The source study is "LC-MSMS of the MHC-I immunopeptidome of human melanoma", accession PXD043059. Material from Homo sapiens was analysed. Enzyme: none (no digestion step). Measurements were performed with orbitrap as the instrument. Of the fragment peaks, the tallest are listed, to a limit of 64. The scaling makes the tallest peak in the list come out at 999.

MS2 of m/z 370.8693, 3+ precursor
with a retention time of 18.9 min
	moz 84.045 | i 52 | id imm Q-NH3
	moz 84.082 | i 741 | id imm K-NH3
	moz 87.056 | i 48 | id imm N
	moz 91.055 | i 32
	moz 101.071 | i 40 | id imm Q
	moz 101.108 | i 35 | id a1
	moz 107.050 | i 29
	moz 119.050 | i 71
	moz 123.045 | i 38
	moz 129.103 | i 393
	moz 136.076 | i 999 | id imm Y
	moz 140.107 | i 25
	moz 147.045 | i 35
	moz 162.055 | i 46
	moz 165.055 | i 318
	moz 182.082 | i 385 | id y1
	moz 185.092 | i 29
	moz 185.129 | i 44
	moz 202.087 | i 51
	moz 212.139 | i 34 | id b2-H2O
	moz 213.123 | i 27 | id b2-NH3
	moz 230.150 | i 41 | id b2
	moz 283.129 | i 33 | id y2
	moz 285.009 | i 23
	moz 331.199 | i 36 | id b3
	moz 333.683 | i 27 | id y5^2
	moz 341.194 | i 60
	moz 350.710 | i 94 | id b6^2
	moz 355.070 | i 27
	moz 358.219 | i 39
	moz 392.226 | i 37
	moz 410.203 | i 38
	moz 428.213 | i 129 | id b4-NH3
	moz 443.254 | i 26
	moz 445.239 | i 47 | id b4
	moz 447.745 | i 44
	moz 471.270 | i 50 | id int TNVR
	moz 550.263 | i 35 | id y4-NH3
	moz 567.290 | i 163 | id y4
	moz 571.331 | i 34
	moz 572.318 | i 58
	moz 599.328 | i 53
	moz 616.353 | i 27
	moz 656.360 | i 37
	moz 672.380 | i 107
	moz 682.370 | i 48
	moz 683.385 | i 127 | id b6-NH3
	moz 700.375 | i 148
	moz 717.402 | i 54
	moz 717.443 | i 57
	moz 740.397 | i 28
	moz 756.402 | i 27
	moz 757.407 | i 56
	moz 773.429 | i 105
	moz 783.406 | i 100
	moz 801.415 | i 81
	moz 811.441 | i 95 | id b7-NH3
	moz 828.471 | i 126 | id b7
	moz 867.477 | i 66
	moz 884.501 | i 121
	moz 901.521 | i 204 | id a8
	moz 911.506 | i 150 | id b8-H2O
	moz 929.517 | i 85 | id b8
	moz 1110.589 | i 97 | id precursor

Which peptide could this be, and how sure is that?
- KTTNVRQTY, probability 99%

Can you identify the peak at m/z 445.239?
Peak at m/z 445.239, assigned b4: the first 4 residues (KTTN), charge 1+.